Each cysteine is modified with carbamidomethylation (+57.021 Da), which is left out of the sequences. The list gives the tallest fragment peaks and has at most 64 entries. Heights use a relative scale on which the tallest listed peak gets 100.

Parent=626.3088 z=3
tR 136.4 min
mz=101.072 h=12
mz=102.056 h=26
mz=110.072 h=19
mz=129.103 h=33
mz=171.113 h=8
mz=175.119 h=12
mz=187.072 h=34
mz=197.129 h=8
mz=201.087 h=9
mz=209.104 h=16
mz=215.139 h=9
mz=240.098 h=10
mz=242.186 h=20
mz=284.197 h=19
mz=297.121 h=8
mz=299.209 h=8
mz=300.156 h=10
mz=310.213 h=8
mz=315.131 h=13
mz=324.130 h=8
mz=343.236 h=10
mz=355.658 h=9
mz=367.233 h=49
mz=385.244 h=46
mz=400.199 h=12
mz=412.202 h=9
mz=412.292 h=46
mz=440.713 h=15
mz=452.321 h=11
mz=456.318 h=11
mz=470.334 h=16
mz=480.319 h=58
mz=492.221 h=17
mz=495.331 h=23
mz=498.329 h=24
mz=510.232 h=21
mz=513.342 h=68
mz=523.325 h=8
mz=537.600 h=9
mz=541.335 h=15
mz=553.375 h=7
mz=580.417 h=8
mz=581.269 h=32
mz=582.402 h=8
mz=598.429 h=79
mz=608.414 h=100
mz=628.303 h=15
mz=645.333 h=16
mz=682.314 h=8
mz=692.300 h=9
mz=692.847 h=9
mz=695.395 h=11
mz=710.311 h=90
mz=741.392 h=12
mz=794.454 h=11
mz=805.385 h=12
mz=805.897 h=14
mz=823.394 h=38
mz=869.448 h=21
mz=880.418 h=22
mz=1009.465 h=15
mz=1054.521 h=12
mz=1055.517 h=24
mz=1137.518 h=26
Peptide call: unassigned
Observed mass: 1875.905 Da

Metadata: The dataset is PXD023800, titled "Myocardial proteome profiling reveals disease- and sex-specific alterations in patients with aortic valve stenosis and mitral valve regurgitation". Species of origin: Homo sapiens. Conditions of this sample: run type: pooled QC; method: Q Exactive HF-X, label-free data-dependent acquisition, unfractionated. Digestion enzyme: trypsin. Fragmentation mode: HCD.